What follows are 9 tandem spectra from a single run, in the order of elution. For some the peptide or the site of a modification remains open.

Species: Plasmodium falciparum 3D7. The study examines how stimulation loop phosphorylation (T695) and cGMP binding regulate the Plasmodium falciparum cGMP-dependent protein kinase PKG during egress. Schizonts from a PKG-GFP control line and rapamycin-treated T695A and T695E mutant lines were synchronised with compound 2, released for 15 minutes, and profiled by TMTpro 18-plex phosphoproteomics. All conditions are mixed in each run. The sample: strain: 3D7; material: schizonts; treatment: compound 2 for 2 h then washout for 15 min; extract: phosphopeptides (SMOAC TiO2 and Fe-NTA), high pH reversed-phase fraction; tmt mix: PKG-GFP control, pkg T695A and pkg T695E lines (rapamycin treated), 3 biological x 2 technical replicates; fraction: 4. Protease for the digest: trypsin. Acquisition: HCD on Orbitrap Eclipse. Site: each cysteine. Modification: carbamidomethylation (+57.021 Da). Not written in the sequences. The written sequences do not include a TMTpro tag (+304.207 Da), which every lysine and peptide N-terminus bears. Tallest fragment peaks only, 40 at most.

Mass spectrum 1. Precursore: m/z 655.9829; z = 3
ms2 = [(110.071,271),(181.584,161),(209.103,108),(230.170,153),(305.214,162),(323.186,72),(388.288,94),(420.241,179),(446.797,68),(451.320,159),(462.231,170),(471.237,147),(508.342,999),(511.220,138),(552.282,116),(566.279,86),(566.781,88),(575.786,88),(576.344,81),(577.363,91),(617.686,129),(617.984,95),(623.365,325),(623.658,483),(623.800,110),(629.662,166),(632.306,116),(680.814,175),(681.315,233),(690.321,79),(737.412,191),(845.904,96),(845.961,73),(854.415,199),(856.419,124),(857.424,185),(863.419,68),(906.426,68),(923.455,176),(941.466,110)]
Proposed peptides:
  DRSY(+79.97)DAHNN(+0.98)GK (0.35)
  DRS(+79.97)YDAHNNGK via the M+1 peak (0.10)
Observed mass: 1964.927 Da
Ions assigned under the best match:
* 508.342 = y2
* 623.365 = y3
* 110.071 = imm H
* 737.412 = y4
* 420.241 = b1
* 305.214 = intact tag
* 451.320 = y1
* 511.220 = b5 2+
* 576.344 = b2
* 323.186 = b3-H2O 2+

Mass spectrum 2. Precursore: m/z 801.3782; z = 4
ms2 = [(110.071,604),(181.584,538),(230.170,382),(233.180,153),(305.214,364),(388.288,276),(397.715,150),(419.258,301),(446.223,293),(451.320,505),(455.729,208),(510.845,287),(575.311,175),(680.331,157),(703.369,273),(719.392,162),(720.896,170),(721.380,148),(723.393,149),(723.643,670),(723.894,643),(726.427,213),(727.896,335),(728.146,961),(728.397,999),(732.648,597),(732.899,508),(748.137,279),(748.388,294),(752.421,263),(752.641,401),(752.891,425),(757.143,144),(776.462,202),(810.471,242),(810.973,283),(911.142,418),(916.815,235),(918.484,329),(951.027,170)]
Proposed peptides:
  NSS(+79.97)QHS(+79.97)VGSHS(+79.97)VSSQEHKK (0.25)
  NSSQHS(+79.97)VGS(+79.97)HS(+79.97)VSSQEHKK (0.20)
  NS(+79.97)SQHS(+79.97)VGSHS(+79.97)VSSQEHKK (0.15)
  NSS(+79.97)QHS(+79.97)VGS(+79.97)HSVSSQEHKK (0.05)
Observed mass: 3201.484 Da
Ions assigned under the best match:
* 110.071 = imm H
* 451.320 = y1
* 305.214 = intact tag
* 419.258 = b1
* 510.845 = y3 2+
* 810.973 = y9-H3PO4 2+ 13C
* 703.369 = b4-H3PO4
* 810.471 = y9-H3PO4 2+
* 726.427 = y7 2+
* 575.311 = b3-H3PO4
* 951.027 = y12-H3PO4 2+

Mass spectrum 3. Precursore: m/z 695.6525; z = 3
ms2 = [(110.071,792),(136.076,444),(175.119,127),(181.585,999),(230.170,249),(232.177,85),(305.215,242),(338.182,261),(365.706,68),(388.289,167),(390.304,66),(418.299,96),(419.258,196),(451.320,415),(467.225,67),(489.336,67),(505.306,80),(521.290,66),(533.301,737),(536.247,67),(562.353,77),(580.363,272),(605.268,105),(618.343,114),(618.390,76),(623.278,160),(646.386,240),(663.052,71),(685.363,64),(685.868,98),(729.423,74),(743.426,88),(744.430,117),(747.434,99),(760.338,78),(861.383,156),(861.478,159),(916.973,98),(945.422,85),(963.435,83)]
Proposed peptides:
  NNLTNYTTHSS(+79.97)EYR via the M+1 peak (0.90)
  NNLTNYTTHS(+79.97)SEYR via the M+1 peak (0.05)
Modified residues: phosphorylation on S11
Intensity explained: 53%
Organism: Plasmodium falciparum
Observed mass: 2083.936 Da (M+1 peak)
Ions assigned under the best match:
* 110.071 = imm H
* 533.301 = b2
* 136.076 = imm Y
* 338.182 = y2
* 305.215 = intact tag
* 646.386 = b3
* 419.258 = b1
* 623.278 = y5-H3PO4
* 861.478 = b5
* 861.383 = y7-H3PO4
* 175.119 = y1
* 747.434 = b4
* 505.306 = a2
* 760.338 = y6-H3PO4
* 618.390 = a3
* 729.423 = b4-H2O
* 467.225 = y3
* 536.247 = y4-H3PO4

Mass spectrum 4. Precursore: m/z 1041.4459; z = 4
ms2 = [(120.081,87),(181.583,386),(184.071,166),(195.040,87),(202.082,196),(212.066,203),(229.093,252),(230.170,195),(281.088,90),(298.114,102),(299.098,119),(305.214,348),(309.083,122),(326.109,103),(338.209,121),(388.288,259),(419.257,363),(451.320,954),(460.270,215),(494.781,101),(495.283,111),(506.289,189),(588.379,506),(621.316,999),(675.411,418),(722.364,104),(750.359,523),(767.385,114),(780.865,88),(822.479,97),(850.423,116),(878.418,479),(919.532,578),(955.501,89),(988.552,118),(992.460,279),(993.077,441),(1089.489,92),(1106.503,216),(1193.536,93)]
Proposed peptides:
  NSDEQNNSNNNNNNSSSSNFCSNNNS(+79.97)PFSHK via the M+1 peak (0.85)
Modified residues: phosphorylation on S26
Intensity explained: 75%
Organism: Plasmodium falciparum
Observed mass: 4161.754 Da (M+1 peak)
Ions assigned:
* 621.316 = b3
* 451.320 = y1
* 919.532 = y5
* 750.359 = b4
* 588.379 = y2
* 878.418 = b5
* 675.411 = y3
* 419.257 = b1
* 305.214 = intact tag
* 992.460 = b6
* 229.093 = internal-NN
* 1106.503 = b7
* 460.270 = y5 2+
* 202.082 = internal-NS
* 506.289 = b2
* 184.071 = internal-NS-H2O
* 338.209 = y3 2+
* 988.552 = y6-H3PO4
* 850.423 = a5
* 495.283 = y6-H3PO4 2+ 13C
* 722.364 = a4
* 494.781 = y6-H3PO4 2+
* 822.479 = y4
* 1193.536 = b8
* 120.081 = imm F

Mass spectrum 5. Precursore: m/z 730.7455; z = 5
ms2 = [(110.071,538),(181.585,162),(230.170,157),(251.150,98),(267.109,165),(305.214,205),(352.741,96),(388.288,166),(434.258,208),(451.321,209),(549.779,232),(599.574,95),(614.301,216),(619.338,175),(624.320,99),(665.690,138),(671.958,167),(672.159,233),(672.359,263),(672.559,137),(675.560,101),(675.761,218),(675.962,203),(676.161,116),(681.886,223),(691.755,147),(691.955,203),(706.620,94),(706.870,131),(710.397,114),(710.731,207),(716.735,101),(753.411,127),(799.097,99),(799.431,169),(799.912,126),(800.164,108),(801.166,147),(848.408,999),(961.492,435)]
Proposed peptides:
  EGQNDIHEYES(+79.97)ES(+79.97)S(+79.97)KHNIPRK (0.40)
  EGQNDIHEY(+79.97)ES(+79.97)ESS(+79.97)KHNIPRK (0.15)
  EGQNDIHEY(+79.97)ES(+79.97)ES(+79.97)SKHNIPRK (0.15)
  EGQNDIHEY(+79.97)ESES(+79.97)S(+79.97)KHNIPRK (0.15)
Organism: Plasmodium falciparum
Observed mass: 3648.691 Da
Ions assigned under the best match:
* 848.408 = b5
* 110.071 = imm H
* 961.492 = b6
* 549.779 = b7 2+
* 614.301 = b8 2+
* 451.321 = y1
* 434.258 = b1
* 305.214 = intact tag
* 619.338 = b3
* 352.741 = y3 2+

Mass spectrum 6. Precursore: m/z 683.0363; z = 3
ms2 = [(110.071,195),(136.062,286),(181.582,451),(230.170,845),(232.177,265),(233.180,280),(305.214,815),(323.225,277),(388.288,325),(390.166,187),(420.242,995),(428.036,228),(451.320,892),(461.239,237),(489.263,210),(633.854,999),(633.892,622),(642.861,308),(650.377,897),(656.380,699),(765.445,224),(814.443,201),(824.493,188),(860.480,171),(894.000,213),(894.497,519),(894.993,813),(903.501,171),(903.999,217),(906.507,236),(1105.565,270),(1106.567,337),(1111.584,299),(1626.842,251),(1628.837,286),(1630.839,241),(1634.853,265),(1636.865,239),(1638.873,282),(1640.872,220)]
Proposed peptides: unassigned
Observed mass: 2046.087 Da

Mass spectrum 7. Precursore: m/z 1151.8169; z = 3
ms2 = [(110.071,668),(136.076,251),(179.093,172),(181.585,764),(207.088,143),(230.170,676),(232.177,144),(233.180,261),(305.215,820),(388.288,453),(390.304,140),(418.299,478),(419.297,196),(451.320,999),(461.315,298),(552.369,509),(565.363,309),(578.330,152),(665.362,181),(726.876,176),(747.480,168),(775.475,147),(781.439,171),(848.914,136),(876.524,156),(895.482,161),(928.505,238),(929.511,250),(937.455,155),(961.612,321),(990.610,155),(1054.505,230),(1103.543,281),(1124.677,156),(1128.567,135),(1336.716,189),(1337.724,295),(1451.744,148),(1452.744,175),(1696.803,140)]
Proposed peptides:
  RQSVTIYS(+79.97)DDEDS(+79.97)HMS(+79.97)YNNDTK (0.45)
  RQSVTIYS(+79.97)DDEDSHMS(+79.97)Y(+79.97)NNDTK (0.15)
  RQSVTIYS(+79.97)DDEDS(+79.97)HMSY(+79.97)NNDTK (0.15)
Observed mass: 3452.429 Da
Ions assigned under the best match:
* 451.320 = y1
* 305.215 = intact tag
* 110.071 = imm H
* 552.369 = y2
* 461.315 = b1
* 1337.724 = b9-H3PO4 13C
* 136.076 = imm Y
* 1336.716 = b9-H3PO4
* 1452.744 = b10-H3PO4 13C
* 781.439 = y4
* 747.480 = a4
* 895.482 = y5
* 876.524 = b5
* 1451.744 = b10-H3PO4
* 775.475 = b4

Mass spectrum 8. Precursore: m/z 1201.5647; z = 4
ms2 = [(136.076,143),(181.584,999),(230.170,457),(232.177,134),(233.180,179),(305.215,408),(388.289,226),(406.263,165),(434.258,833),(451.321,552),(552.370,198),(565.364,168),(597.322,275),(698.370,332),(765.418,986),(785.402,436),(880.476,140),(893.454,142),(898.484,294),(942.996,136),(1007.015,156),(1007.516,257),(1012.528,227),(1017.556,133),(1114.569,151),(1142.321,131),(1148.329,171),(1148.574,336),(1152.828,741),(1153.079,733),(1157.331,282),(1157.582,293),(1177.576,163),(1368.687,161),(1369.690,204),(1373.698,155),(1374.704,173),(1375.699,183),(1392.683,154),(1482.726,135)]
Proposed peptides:
  EYTSINTNNS(+79.97)SSVPLGRGESVDEVAS(+79.97)DGIARDYSTNTK via the M+1 peak (0.15)
  EYTSINTNNSS(+79.97)SVPLGRGESVDEVAS(+79.97)DGIARDYSTNTK via the M+1 peak (0.10)
  EYTSINTNNSSS(+79.97)VPLGRGESVDEVAS(+79.97)DGIARDYSTNTK via the M+1 peak (0.10)
  EYTSINT(+79.97)NNSSSVPLGRGESVDEVAS(+79.97)DGIARDYSTNTK via the M+1 peak (0.05)
Observed mass: 4802.230 Da (M+1 peak)
Ions assigned under the best match:
* 765.418 = y11 2+
* 434.258 = b1
* 451.321 = y1
* 785.402 = b4
* 305.215 = intact tag
* 698.370 = b3
* 898.484 = b5
* 1157.582 = y19-H3PO4 2+
* 597.322 = b2
* 1007.516 = y16-H3PO4 2+ 13C
* 1012.528 = b6
* 552.370 = y2
* 406.263 = a1
* 1007.015 = y16-H3PO4 2+
* 1114.569 = y7-H2O
* 136.076 = imm Y
* 880.476 = b5-H2O
* 1017.556 = y6

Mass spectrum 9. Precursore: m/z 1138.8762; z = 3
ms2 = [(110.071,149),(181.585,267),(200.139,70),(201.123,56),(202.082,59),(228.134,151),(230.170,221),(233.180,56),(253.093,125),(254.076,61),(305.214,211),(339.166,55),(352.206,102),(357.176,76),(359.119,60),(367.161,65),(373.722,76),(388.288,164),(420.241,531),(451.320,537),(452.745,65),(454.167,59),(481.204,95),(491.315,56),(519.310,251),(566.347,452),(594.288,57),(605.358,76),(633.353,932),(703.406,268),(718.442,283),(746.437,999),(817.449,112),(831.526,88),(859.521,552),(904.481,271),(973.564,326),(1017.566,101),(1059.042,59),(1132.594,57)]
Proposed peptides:
  DVNLINNMNSDMDFSDDM(+15.99)LLENTK via the M+2 peak (0.20)
  DVNLINNM(+15.99)NSDMDFSDDMLLENTK via the M+2 peak (0.20)
  DVNLINNM(+15.99)N(+0.98)SDMDFSDDMLLENTK via the M+1 peak (0.20)
  DVNLINNMNSDM(+15.99)DFSDDMLLENTK via the M+2 peak (0.10)
Observed mass: 3413.607 Da (M+2 peak)
Ions assigned under the best match:
* 746.437 = b4
* 633.353 = b3
* 859.521 = b5
* 451.320 = y1
* 420.241 = b1
* 973.564 = b6
* 718.442 = a4
* 519.310 = b2
* 305.214 = intact tag
* 228.134 = internal-NL
* 831.526 = a5
* 357.176 = internal-LEN
* 605.358 = a3
* 200.139 = internal-NL-CO
* 202.082 = internal-NS
* 491.315 = a2
* 339.166 = internal-LEN-H2O